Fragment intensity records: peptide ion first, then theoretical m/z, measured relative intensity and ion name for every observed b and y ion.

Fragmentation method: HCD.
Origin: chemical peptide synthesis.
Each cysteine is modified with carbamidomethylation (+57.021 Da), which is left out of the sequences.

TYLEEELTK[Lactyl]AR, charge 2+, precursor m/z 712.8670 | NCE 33
175.12	29	y1
246.16	15	y2
265.12	86	b2
378.20	14	b3
446.27	16	y3
547.32	34	y4
636.29	3	b5
660.40	40	y5
789.45	44	y6
918.49	91	y7
1047.53	100	y8
1160.62	94	y9

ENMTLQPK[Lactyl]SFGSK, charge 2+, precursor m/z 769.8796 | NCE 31
147.11	15	y1
234.14	4	y2
244.09	35	b2
291.17	8	y3
375.13	19	b3
411.72	1	y7^2
438.23	11	y4
476.18	7	b4
525.27	26	y5
582.82	1	y10^2
589.27	3	b5
705.36	3	y12^2
717.32	1	b6
725.38	8	y6
814.38	2	b7
822.44	100	y7
950.49	10	y8
1063.58	15	y9
1101.52	1	b9
1164.63	19	y10
1295.67	3	y11

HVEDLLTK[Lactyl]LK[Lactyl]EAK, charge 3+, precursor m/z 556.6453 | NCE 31
147.11	54	y1
218.15	29	y2
237.13	33	b2
274.16	5	y4^2
347.19	16	y3
354.19	4	b6^2
366.18	12	b3
404.71	6	b7^2
430.76	20	y6^2
481.20	36	b4
547.31	89	y4
594.29	100	b5
660.39	52	y5
707.37	33	b6
808.42	23	b7
860.51	43	y6
961.56	34	y7
1008.54	9	b8
1074.64	4	y8
1121.62	8	b9

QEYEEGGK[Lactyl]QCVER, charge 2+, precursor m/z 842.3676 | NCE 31
175.12	100	y1
258.11	85	b2
304.16	46	y2
421.17	11	b3
550.21	4	b4
561.24	3	b9^2
563.26	8	y4
567.76	1	y9^2
679.26	6	b5
691.32	1	y5
793.30	3	b7
948.46	4	y7
1005.48	29	y8

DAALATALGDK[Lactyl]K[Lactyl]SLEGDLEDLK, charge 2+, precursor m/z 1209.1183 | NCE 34
147.11	12	y1
187.07	37	b2
258.11	100	b3
260.20	24	y2
371.19	36	b4
375.22	23	y3
442.23	25	b5
504.27	16	y4
543.28	15	b6
614.31	17	b7
617.35	31	y5
727.40	8	b8
732.38	10	y6
789.40	57	y7
918.44	32	y8
1031.53	14	y9
1118.56	54	y10
1318.67	23	y11
1518.79	14	y12
1633.82	10	y13
1690.84	44	y14
1803.92	12	y15
1874.96	8	y16
1976.01	5	y17

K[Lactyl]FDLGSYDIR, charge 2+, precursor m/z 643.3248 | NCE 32
175.12	41	y1
288.20	99	y2
317.17	1	b5^2
327.17	3	y5^2
348.19	22	b2
403.23	4	y3
463.22	72	b3
499.73	1	b8^2
543.27	3	y9^2
556.27	2	b9^2
566.29	5	y4
576.30	5	b4
633.32	1	b5
653.33	11	y5
710.35	65	y6
720.36	3	b6
823.43	39	y7
883.42	1	b7
938.46	100	y8
1085.53	36	y9

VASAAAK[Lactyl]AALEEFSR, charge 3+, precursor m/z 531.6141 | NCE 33
171.11	27	b2
175.12	37	y1
258.14	9	b3
262.15	13	y2
329.18	6	b4
336.19	15	b7^2
371.71	6	b8^2
400.22	12	b5
409.22	28	y3
471.26	18	b6
538.26	54	y4
561.79	3	y9^2
667.30	100	y5
671.37	10	b7
742.41	11	b8
780.39	72	y6
813.45	5	b9
851.43	65	y7
922.46	71	y8
1122.58	11	y9
1193.62	7	y10

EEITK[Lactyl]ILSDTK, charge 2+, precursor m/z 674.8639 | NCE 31
147.11	88	y1
248.16	62	y2
259.09	100	b2
363.19	25	y3
372.18	23	b3
438.76	2	y7^2
450.22	82	y4
473.22	3	b4
489.28	17	y8^2
545.82	5	y9^2
563.30	66	y5
673.34	9	b5
676.39	89	y6
786.42	8	b6
876.50	47	y7
977.55	65	y8
1090.64	26	y9
1219.68	4	y10

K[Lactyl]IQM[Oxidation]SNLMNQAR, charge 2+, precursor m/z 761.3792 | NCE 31
175.12	73	y1
246.16	20	y2
314.21	77	b2
374.21	24	y3
423.72	5	y7^2
442.27	45	b3
467.23	10	y8^2
488.26	65	y4
589.30	28	b4
604.78	4	y10^2
619.30	67	y5
661.32	3	y11^2
674.32	1	b11^2
676.33	1	b5
732.38	42	y6
790.38	7	b6
846.43	33	y7
933.46	100	y8
1034.50	3	b8
1080.49	38	y9
1148.54	1	b9
1208.55	88	y10
1276.60	2	b10
1321.64	12	y11

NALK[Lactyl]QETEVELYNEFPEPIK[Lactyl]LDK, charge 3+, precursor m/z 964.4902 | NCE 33
147.11	7	y1
186.09	9	b2
262.14	10	y2
299.17	17	b3
375.22	10	y3
393.24	5	y6^2
493.74	2	b8^2
499.29	13	b4
506.29	9	y8^2
543.28	5	b9^2
575.34	26	y4
579.82	4	y9^2
607.80	4	b10^2
627.35	7	b5
688.42	2	y5
756.39	11	b6
785.48	67	y6
857.44	5	b7
914.52	7	y7
986.48	16	b8
1011.57	100	y8
1068.54	5	y17^2
1085.55	11	b9
1158.64	25	y9
1214.59	19	b10
1287.68	6	y10
1327.67	6	b11
1401.73	7	y11
1564.79	4	y12

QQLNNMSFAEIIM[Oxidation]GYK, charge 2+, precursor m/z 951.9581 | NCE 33
147.11	50	y1
257.12	73	b2
310.18	32	y2
367.20	100	y3
370.21	20	b3
514.23	38	y4
627.32	32	y5
740.40	17	y6
869.44	17	y7
940.48	20	y8
1087.55	13	y9
1174.58	29	y10
1305.62	11	y11
1419.66	15	y12
1533.71	16	y13
1646.79	10	y14